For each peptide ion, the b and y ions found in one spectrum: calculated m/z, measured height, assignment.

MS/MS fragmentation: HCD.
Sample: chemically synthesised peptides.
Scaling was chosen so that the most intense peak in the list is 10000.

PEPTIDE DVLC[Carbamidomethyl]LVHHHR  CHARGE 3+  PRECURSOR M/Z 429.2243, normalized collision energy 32
479.743 / 10000 y7²⁺
536.285 / 9551 y8²⁺
586.296 / 8291 y4
175.119 / 7368 y1
449.237 / 7036 y3
312.178 / 4517 y2
685.364 / 4150 y5
293.651 / 3596 y4²⁺
215.103 / 3586 b2
798.448 / 3088 y6
399.728 / 2988 y6²⁺
343.186 / 1625 y5²⁺
958.479 / 584 y7
225.122 / 571 y3²⁺
556.277 / 160 b9²⁺
585.819 / 140 y9²⁺

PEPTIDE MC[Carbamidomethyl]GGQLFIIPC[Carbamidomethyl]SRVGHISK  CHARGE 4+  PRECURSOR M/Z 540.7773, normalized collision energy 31
570.801 / 10000 y10²⁺
627.343 / 3032 y11²⁺
683.885 / 1970 y12²⁺
647.264 / 1638 b6
534.180 / 1564 b5
794.332 / 1050 b7
1140.594 / 1012 y10
757.419 / 956 y13²⁺
234.145 / 760 y2
380.870 / 660 y10³⁺
147.113 / 644 y1
907.416 / 511 b8
907.437 / 511 b16²⁺
292.078 / 331 b2
347.229 / 222 y3
505.282 / 172 y13³⁺
1043.542 / 157 y9
883.511 / 141 y8
418.564 / 117 y11³⁺

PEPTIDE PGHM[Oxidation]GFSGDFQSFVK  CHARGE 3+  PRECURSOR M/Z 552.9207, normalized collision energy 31
451.677 / 10000 b9²⁺
480.282 / 9912 y4
608.340 / 7739 y5
147.113 / 7266 y1
755.409 / 7017 y6
927.457 / 6152 y8
1014.489 / 5405 y9
902.346 / 3823 b9
246.181 / 3806 y2
365.652 / 3716 b7²⁺
870.436 / 3706 y7
496.197 / 3069 b5
643.266 / 2842 b6
322.136 / 2839 b6²⁺
378.208 / 2761 y6²⁺
292.140 / 2683 b3
393.250 / 2032 y3
248.602 / 1893 b5²⁺
589.240 / 1831 b11²⁺
439.176 / 1674 b4
632.756 / 1592 b12²⁺
394.163 / 1217 b8²⁺
525.211 / 1119 b10²⁺
730.298 / 1092 b7
197.128 / 1054 y3²⁺
220.092 / 991 b4²⁺
155.081 / 889 b2
1049.415 / 887 b10
787.319 / 820 b8
1161.557 / 516 y10
304.674 / 359 y5²⁺

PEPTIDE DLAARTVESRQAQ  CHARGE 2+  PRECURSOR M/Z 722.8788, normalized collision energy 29
665.365 / 10000 y12²⁺
589.305 / 2373 y5
856.452 / 1987 b8
649.844 / 1230 b12²⁺
550.296 / 1069 b10²⁺
918.464 / 836 y8
147.076 / 818 y1
229.118 / 655 b2
614.326 / 619 b11²⁺
300.155 / 541 b3
218.114 / 465 y2
718.348 / 461 y6
527.294 / 429 b5
817.416 / 383 y7
608.823 / 374 y11²⁺
727.410 / 264 b7
943.484 / 217 b9
346.172 / 211 y3
573.305 / 182 y10²⁺
628.341 / 181 b6
537.786 / 178 y9²⁺
371.193 / 141 b4
502.273 / 119 y4

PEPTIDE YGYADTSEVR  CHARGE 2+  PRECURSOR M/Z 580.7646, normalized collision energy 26
777.374 / 10000 y7
706.337 / 8823 y6
997.458 / 4919 y9
384.155 / 4448 b3
221.092 / 4004 b2
591.310 / 3596 y5
940.437 / 3550 y8
470.722 / 3105 y8²⁺
490.262 / 1783 y4
274.187 / 1251 y2
455.193 / 1246 b4
570.219 / 979 b5
175.119 / 622 y1
403.230 / 490 y3
499.233 / 271 y9²⁺
671.267 / 223 b6
887.342 / 126 b8
986.410 / 70 b9
353.672 / 44 y6²⁺
758.299 / 38 b7
389.190 / 28 y7²⁺

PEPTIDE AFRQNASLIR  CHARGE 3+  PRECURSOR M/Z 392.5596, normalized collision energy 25
488.319 / 10000 y4
401.287 / 4622 y3
479.283 / 4143 y8²⁺
552.817 / 3325 y9²⁺
288.203 / 2971 y2
617.315 / 2527 b5
175.119 / 1322 y1
559.356 / 1292 y5
309.161 / 934 b5²⁺
344.680 / 854 b6²⁺
503.272 / 683 b4
688.353 / 559 b6
375.214 / 501 b3
201.147 / 331 y3²⁺
219.113 / 257 b2
244.663 / 208 y4²⁺
775.385 / 199 b7
388.196 / 195 b7²⁺
673.399 / 192 y6
252.140 / 110 b4²⁺
280.182 / 97 y5²⁺
801.458 / 60 y7
188.111 / 54 b3²⁺
888.469 / 27 b8
144.605 / 24 y2²⁺
337.203 / 15 y6²⁺
444.738 / 13 b8²⁺

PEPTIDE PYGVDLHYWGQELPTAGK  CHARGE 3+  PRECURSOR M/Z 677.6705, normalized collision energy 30
885.944 / 10000 y16²⁺
967.476 / 8975 y17²⁺
473.272 / 6895 y5
900.479 / 5186 y9
391.695 / 4749 b7²⁺
1086.558 / 4287 y10
261.123 / 3860 b2
1249.621 / 2578 y11
750.386 / 2510 y13²⁺
782.383 / 2410 b7
147.113 / 2384 y1
532.240 / 2101 b5
204.134 / 1958 y2
693.844 / 1925 y12²⁺
645.324 / 1793 b6
275.171 / 1747 y3
318.145 / 1641 b3
715.398 / 1600 y7
723.328 / 1506 b12²⁺
586.356 / 1465 y6
807.899 / 1428 y14²⁺
779.870 / 1327 b13²⁺
658.807 / 967 b11²⁺
945.446 / 902 b8
1386.680 / 690 y12

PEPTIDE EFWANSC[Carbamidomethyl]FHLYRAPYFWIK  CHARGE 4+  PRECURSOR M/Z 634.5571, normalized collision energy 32
691.677 / 10000 y16³⁺
944.472 / 6064 y14²⁺
1001.493 / 5635 y15²⁺
147.113 / 5474 y1
900.956 / 4873 y13²⁺
820.940 / 4849 y12²⁺
629.984 / 4822 y14³⁺
747.406 / 4297 y11²⁺
678.877 / 4263 y10²⁺
667.998 / 4033 y15³⁺
1037.012 / 4021 y16²⁺
260.197 / 2499 y2
600.973 / 2250 y13³⁺
277.118 / 2007 b2
753.703 / 1503 y17³⁺
498.607 / 1366 y11³⁺
806.362 / 1285 b12²⁺
622.335 / 1199 y9²⁺
540.803 / 1055 y8²⁺
593.345 / 918 y4

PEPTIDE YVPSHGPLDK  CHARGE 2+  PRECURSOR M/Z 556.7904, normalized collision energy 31
425.725 / 10000 y8²⁺
850.442 / 6445 y8
426.224 / 2825 b8²⁺
851.441 / 1782 b8
147.113 / 1469 y1
333.682 / 1147 y6²⁺
263.139 / 1025 b2
666.357 / 966 y6
529.298 / 933 y5
753.389 / 926 y7
377.198 / 639 y7²⁺

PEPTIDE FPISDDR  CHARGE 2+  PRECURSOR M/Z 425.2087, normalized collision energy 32
492.205 / 10000 y4
605.289 / 8643 y5
290.146 / 7129 y2
351.674 / 5601 y6²⁺
702.342 / 3564 y6
175.119 / 2612 y1
245.128 / 1301 b2
405.173 / 592 y3
358.213 / 83 b3
560.271 / 53 b5
445.245 / 52 b4
303.148 / 49 y5²⁺

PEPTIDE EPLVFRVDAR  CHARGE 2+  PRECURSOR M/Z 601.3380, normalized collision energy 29
246.156 / 10000 y2
956.520 / 6719 b8
536.817 / 4504 y9²⁺
175.119 / 644 y1
421.250 / 249 b7²⁺
1027.557 / 213 b9
460.251 / 178 y4
763.421 / 62 y6
227.103 / 47 b2